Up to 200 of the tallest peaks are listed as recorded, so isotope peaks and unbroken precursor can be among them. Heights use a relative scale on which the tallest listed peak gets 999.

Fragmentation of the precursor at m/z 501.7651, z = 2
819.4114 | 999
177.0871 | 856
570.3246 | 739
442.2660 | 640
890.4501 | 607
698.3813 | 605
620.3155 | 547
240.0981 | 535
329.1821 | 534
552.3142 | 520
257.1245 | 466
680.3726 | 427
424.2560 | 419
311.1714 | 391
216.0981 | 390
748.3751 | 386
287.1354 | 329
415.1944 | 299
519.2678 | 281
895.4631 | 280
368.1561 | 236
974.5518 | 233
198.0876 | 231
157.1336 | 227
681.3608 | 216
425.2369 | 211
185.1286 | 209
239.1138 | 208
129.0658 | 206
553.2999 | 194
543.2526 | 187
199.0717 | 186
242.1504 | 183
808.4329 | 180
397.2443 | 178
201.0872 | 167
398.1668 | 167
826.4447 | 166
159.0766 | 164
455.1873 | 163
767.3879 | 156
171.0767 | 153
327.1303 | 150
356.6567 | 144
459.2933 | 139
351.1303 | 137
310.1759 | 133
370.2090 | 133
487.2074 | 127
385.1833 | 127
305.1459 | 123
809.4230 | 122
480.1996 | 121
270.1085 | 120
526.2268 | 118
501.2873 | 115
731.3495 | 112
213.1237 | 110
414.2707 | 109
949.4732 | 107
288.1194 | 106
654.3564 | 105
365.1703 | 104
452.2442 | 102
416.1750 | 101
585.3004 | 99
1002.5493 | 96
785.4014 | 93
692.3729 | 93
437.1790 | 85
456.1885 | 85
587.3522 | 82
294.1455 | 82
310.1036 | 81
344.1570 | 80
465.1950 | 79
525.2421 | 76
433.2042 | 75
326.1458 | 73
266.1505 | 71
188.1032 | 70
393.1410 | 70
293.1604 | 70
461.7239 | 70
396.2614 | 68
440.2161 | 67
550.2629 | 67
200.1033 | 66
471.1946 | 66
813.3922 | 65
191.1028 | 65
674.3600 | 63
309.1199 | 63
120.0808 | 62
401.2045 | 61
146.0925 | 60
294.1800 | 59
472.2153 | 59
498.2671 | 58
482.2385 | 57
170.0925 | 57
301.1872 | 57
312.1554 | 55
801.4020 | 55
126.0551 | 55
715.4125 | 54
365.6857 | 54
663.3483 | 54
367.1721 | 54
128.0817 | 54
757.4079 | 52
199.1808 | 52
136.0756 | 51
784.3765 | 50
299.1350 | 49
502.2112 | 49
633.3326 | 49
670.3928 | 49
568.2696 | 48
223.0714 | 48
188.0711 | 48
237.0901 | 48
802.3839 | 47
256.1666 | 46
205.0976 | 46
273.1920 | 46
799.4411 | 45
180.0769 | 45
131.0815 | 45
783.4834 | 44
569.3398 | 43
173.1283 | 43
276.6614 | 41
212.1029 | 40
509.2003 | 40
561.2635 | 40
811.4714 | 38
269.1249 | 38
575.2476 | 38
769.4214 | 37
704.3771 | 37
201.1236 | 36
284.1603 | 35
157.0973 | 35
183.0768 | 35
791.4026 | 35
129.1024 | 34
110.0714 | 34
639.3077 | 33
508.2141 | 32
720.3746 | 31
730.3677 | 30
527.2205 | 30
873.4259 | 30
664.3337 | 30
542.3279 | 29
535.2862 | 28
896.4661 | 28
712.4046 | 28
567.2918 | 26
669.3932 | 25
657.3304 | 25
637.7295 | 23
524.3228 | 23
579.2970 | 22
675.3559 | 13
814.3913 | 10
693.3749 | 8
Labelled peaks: 159.0766 is y2-H2O+, 173.1283 is internal-SL-CO, 177.0871 is y2+, 188.1032 is a2+, 198.0876 is b2-H2O+, 199.0717 is b2-NH3+, 201.1236 is internal-SL, 216.0981 is b2+, 242.1504 is internal-LQ, 257.1245 is internal-QQ, 287.1354 is y3-H2O+, 288.1194 is y3-NH3+, 301.1872 is a3+, 305.1459 is y3+, 311.1714 is b3-H2O+, 312.1554 is b3-NH3+, 326.1458 is internal-QQS-H2O, 329.1821 is b3+, 344.1570 is internal-QQS, 370.2090 is internal-LQQ, 385.1833 is internal-QQQ, 414.2707 is a4+, 415.1944 is y4-H2O+, 416.1750 is y4-NH3+, 424.2560 is b4-H2O+, 425.2369 is b4-NH3+, 433.2042 is y4+, 442.2660 is b4+, 472.2153 is internal-QQQS, 498.2671 is internal-LQQQ, 542.3279 is a5+, 543.2526 is y5-H2O+, 552.3142 is b5-H2O+, 553.2999 is b5-NH3+, 561.2635 is y5+, 570.3246 is b5+, 670.3928 is a6+, 680.3726 is b6-H2O+, 681.3608 is b6-NH3+, 698.3813 is b6+, 769.4214 is y7-H2O+, 808.4329 is b7-H2O+, 809.4230 is b7-NH3+, 826.4447 is b7+, 895.4631 is b8-H2O+, 896.4661 is b8-H2O+ 13C
ID: QSLLQQQSA
Est. probability: 0.99
Formula: C41H71N13O16 | Theoretical neutral mass: 1001.5142 Da | Precursor mass error: +1.5 ppm | Matched intensity: 46% | Precursor neutral mass: 1001.516 Da | Residues the ladder does not order: Q1-S2, S8-A9
Probably mixed in: IAAQTGTRW [z=2] - 185.1286 is b2+, 205.0976 is y1+, 256.1666 is b3+, 519.2678 is y4+, 620.3155 is y5+, 748.3751 is y6+, 799.4411 is b8+, 819.4114 is y7+, 890.4501 is y8+

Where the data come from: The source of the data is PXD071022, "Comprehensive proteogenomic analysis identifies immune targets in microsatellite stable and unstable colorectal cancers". Derived from Homo sapiens. Sample conditions: material: primary tumor tissue (colon); clinical group: colorectal adenocarcinoma; extract: HLA class I peptides (W6/32 immunoprecipitation). Peptides analyzed as is, no protease digest. MS/MS acquired on Orbitrap Ascend.